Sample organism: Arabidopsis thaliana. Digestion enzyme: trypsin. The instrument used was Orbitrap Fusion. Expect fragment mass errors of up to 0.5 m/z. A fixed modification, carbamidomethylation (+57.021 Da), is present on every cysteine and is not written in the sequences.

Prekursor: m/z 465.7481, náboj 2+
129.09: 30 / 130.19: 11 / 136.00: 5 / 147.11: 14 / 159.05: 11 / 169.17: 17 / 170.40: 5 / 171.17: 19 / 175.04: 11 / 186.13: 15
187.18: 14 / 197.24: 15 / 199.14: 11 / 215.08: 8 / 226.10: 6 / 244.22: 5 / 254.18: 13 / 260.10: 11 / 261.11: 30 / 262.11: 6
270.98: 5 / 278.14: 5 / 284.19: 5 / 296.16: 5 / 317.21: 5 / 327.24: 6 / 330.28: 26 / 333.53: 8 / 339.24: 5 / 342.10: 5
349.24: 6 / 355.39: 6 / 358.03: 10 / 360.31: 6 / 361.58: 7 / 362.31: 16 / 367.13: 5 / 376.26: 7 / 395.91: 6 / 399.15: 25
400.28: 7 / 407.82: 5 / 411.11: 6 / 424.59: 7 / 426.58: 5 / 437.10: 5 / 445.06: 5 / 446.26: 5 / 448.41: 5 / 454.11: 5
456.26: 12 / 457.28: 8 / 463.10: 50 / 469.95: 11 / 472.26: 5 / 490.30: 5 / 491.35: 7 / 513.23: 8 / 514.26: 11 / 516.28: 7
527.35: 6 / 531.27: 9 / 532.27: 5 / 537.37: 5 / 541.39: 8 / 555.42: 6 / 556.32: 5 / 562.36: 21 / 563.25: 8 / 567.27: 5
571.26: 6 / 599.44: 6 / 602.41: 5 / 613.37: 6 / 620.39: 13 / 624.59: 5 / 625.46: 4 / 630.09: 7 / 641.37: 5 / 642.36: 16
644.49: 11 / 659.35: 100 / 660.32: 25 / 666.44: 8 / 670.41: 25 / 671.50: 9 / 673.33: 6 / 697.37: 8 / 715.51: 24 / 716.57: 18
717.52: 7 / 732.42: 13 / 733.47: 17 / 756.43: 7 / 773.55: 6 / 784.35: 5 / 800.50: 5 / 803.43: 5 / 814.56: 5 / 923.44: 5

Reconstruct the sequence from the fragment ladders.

The precursor at m/z 465.7481 with charge 2+ has a neutral mass of 929.482 Da.

y series read C-terminus first; origin at water plus a proton (19.018):
y1 147.11: +128.09 = K/Q
y2 261.11: +114.00 = N
y3 376.26: +115.15 = D
y4 463.10: +86.84 = S
y5 562.36: +99.26 = V
y6 659.35: +96.99 = P
Last y ion to whole peptide (MH+): 271.14 = possibly D + R

b ladder, read from the N-terminal end, beginning with a proton (1.007):
b2 159.05: +158.04 = possibly A + S, or G + T
b(n) 555.42: +396.37 = an open gap
b(n) 670.41: +114.99 = D
b(n) 784.35: +113.94 = N
Whole peptide (MH+, less water) minus the last b ion: 128.13 = K/Q

From b 159.05, y 659.35 and the neutral mass: 113.10 = L/I

Putting the steps together: [158.04]LPVSDN(K/Q). This is not a full sequence. Each L may be isoleucine.

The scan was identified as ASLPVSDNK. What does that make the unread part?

- AS: calculated 158.069, observed 158.04
The peptide's calculated mass is 929.482 Da.

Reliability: secure
Fragment annotation: y1-18 (129.09); y1 (147.11); b2 (159.05); b3-18 (254.18); y2 (261.11); y6^2 (330.28); y3 (376.26); y4 (463.10); b6-18 (537.37); b6 (555.42); y5 (562.36); y5 isotope (563.25); y6-18 (641.37); y6-17 or a7 (642.36); y6 (659.35); y6 isotope (660.32); b7 (670.41); b7 isotope (671.50); b8 (784.35)